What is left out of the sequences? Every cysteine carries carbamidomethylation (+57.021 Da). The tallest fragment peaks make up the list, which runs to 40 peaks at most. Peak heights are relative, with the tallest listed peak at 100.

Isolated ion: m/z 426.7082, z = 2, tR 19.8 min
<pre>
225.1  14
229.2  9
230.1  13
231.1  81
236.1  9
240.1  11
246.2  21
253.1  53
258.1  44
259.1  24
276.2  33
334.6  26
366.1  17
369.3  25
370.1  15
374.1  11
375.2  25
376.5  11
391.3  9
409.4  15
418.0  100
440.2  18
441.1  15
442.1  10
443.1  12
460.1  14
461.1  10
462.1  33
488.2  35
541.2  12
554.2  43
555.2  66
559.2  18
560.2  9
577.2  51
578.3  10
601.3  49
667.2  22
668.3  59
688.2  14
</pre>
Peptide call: QFDSVEK (firm, 99%)
Modifications: none
Calculated mass: 851.4025 Da
Intensity explained: 33%
Bonds covered: 4 of 6
From protein: DNA polymerase I (polA, O34996)
Taxon: Bacillus subtilis
Order not shown by the fragments: Q1-F2, E6-K7
Peak assignments:
y_2 276.2
y_3 375.2
y_4 462.1
y_5 577.2
b_2-H2O 258.1
b_3-NH3 374.1
b_4-H2O 460.1
b_6-H2O 688.2
b_5-H2O or y_5-H2O 559.2
p-H2O^2+ 418.0
y_5 M+1 578.3

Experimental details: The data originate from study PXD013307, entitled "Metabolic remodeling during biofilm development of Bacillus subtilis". Sample: Bacillus subtilis subsp. subtilis NCIB 3610 = ATCC 6051 = DSM 10. Conditions of this sample: strain: NCIB 3610; material: pellicle biofilm cells; time: 28 h. The proteins had been digested by trypsin. Precursors were fragmented using HCD. Fragment m/z values are accurate only to about 0.5.